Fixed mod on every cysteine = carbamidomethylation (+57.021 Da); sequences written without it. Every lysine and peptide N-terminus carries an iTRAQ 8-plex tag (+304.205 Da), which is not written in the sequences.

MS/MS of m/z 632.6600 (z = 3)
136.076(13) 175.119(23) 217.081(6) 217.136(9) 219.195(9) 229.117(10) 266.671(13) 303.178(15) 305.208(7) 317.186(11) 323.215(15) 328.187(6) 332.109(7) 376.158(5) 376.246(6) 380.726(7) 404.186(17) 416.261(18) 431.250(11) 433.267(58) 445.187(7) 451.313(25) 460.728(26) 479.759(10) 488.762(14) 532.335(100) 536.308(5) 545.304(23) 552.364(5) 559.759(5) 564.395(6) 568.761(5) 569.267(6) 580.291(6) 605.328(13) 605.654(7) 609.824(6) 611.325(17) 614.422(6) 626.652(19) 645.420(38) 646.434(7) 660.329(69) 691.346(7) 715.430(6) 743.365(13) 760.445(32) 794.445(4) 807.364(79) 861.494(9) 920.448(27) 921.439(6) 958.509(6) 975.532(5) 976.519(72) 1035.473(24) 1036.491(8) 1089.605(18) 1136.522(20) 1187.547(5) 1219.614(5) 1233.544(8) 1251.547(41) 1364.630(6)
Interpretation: QVIDTDLM(ox)DELQR - very strong, 99%
Modified residues: oxidation on M8 | Chemical formula: C72[13C]7H134N21[15N]O29S | Monoisotopic mass: 1894.9613 Da | Bond coverage: 12 of 12 | Measured neutral mass: 1894.958 Da | Order taken from the database: none
Annotation:
136.076(13) [none] 175.119(23) [y1] 217.081(6) [int(DT)] 217.136(9) [none] 219.195(9) [none] 229.117(10) [int(ID)] 266.671(13) [none] 303.178(15) [y2] 305.208(7) [none] 317.186(11) [none] 323.215(15) [none] 328.187(6) [int(VID)] 332.109(7) [int(DTD)] 376.158(5) [none] 376.246(6) [none] 380.726(7) [none] 404.186(17) [y6++] 416.261(18) [y3] 431.250(11) [none] 433.267(58) [b1] 445.187(7) [none] 451.313(25) [none] 460.728(26) [y7++] 479.759(10) [none] 488.762(14) [none] 532.335(100) [b2] 536.308(5) [none] 545.304(23) [y4] 552.364(5) [none] 559.759(5) [y9-H2O++] 564.395(6) [none] 568.761(5) [y9++] 569.267(6) [y9++ iso1] 580.291(6) [none] 605.328(13) [none] 605.654(7) [none] 609.824(6) [none] 611.325(17) [p-CH4SO+++] 614.422(6) [none] 626.652(19) [p-H2O+++] 645.420(38) [b3] 646.434(7) [none] 660.329(69) [y5] 691.346(7) [none] 715.430(6) [none] 743.365(13) [y6-CH4SO] 760.445(32) [b4] 794.445(4) [none] 807.364(79) [y6] 861.494(9) [b5] 920.448(27) [y7] 921.439(6) [none] 958.509(6) [b6-H2O] 975.532(5) [none] 976.519(72) [b6] 1035.473(24) [y8] 1036.491(8) [none] 1089.605(18) [b7] 1136.522(20) [y9] 1187.547(5) [y10-CH4SO] 1219.614(5) [b8-NH3] 1233.544(8) [y10-H2O] 1251.547(41) [y10] 1364.630(6) [y11]

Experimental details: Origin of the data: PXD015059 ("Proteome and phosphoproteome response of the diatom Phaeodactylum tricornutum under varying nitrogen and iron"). Species of origin: Phaeodactylum tricornutum. Enzyme: trypsin. MS/MS acquired on LTQ Orbitrap Velos.